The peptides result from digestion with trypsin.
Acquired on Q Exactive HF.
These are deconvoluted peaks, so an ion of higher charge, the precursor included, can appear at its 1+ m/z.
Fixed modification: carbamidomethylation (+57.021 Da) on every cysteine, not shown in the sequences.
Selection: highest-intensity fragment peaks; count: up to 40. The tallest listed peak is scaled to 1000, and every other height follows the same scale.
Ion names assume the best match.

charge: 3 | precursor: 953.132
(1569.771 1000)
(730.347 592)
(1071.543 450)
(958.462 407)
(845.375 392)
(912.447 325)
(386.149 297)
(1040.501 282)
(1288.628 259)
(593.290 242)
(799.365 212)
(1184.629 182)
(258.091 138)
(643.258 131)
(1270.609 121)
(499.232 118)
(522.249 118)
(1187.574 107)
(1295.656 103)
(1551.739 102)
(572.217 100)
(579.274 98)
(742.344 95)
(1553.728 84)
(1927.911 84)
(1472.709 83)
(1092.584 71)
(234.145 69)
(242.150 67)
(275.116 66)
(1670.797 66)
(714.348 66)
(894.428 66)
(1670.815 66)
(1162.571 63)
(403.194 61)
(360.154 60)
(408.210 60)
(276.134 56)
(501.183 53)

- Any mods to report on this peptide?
  No, nothing to report.

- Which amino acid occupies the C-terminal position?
  Lysine (K).

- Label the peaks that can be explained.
  y2 +SK	234.145
y4 +SS	408.210
y5 +N	522.249
y6 +A	593.290
y7 +H	730.347
y8 +D	845.375
y9 +L	958.462
y10 +L	1071.543
y11 +L	1184.629
y13 +CQ	1472.709
y14 +P	1569.771
y15 +T	1670.815
b5	579.274
b6 +Y	742.344
b7 +G	799.365
b8 +I	912.447
b9 +Q	1040.501
b10 +F	1187.574
b11 +T	1288.628
y12-NH3	1295.656
b3-H2O	403.194
b8-H2O	894.428
b11-H2O	1270.609
a6	714.348
int. IQ	242.150
int. PC	258.091
int. QF	276.134
int. ANSS	360.154
int. PCQ	386.149
int. PCQL	499.232

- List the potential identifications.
  KYESAYGIQFTPCQLLLDHANSSSK
How sure: confident, 99%

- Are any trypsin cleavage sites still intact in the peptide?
  n = 1; after K1.

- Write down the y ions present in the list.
  y2, y4, y5, y6, y7, y8, y9, y10, y11, y13, y14 and y15.

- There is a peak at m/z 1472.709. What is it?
  At m/z 1472.709: y13, corresponding to the last 13 residues (CQLLLDHANSSSK), charge 1+.